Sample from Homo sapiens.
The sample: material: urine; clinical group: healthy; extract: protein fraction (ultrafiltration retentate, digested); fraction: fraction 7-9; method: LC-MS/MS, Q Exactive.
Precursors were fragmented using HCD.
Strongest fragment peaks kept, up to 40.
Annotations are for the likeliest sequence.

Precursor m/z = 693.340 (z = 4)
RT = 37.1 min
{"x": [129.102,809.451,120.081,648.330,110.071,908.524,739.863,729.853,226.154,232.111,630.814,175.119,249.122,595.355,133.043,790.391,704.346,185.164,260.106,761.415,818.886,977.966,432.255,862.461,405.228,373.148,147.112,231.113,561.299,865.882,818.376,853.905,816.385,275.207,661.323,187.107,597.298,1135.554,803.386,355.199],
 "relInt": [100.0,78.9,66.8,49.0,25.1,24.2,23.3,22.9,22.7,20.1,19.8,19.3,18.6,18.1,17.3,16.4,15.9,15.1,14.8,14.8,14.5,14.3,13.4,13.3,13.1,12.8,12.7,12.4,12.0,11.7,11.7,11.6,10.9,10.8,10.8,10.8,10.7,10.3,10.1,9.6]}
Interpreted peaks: y1 +R at 175.119, y3 +KE at 432.255, y4 +E at 561.299, y5 +S at 648.330, y6 +L at 761.415, y7 +T at 862.461, y11(2+) at 661.323, y12(2+) +H at 729.853, y13(2+) +F at 803.386, y14(2+) +T at 853.905, y16(2+) +TF at 977.966, b2 +PK at 226.154, b3 +E at 355.199, b7 at 816.385, b14(2+) at 818.376, int TF-18 at 231.113, int TF at 249.122, immonium H at 110.071, immonium F at 120.081, immonium C(cam) at 133.043
Hits:
  PKEFNAETFTFHADIC(+57.02)TLSEKER (fairly confident)
Molecular formula: C122H184N32O40S; Theoretical neutral mass: 2769.3068 Da; Bond coverage: 14 of 22; Protein: Albumin (ALB, P02768); Protein positions: 523-545; Observed mass: 2769.331 Da